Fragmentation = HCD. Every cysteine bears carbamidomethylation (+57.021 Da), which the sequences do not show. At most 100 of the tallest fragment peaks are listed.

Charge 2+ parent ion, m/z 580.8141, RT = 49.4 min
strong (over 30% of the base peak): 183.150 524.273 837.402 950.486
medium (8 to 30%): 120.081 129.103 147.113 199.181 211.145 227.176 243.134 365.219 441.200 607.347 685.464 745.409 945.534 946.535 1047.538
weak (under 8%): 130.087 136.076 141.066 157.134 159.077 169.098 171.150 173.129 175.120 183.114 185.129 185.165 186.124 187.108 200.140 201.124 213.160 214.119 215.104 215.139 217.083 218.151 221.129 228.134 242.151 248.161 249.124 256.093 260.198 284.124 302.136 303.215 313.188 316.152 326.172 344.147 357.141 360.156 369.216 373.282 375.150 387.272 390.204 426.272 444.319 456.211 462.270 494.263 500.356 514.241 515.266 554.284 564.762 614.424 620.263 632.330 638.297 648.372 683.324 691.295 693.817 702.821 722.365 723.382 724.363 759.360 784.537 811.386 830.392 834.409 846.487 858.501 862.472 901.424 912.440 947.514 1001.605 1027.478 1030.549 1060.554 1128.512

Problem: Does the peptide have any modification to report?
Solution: No reportable modification.

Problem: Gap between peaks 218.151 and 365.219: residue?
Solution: The gap amounts to 147.068; the matching residue is phenylalanine (F) at residue mass 147.068.

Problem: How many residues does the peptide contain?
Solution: 10 residues.

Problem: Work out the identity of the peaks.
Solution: 147.11 [y1+]; 218.15 [y2+]; 365.22 [y3+]; 494.26 [y4+]; 607.35 [y5+]; 837.40 [y7+]; 950.49 [y8+]; 1047.54 [y9+]; 524.27 [y9++]; 211.15 [b2+]; 554.28 [b5+]; 129.10 [y1-H2O+]; 130.09 [y1-NH3+]; 200.14 [y2-H2O+]; 201.12 [y2-NH3+]; 515.27 [y9-H2O++]; 183.15 [a2+]; 215.14 [int. IE-CO]; 243.13 [int. IE]; 326.17 [int. PLD]; 344.15 [int. LDD]; 390.20 [int. IEF]; 441.20 [int. PLDD]; 683.32 [int. PLDDIE]; 120.08 [immonium F]

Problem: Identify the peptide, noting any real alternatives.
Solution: IPLDDIEFAK
Reliability: 99%
Other contenders: none in contention

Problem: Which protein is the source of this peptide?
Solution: Ubiquitin carboxyl-terminal hydrolase 47 (USP47, Q96K76), residues 1265 to 1274.

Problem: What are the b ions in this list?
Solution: b2 and b5.

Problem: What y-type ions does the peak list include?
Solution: y1, y2, y3, y4, y5, y7, y8 and y9.

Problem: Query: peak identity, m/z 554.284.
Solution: The m/z 554.284 peak is b5+, meaning the first 5 residues (IPLDD), charge 1+.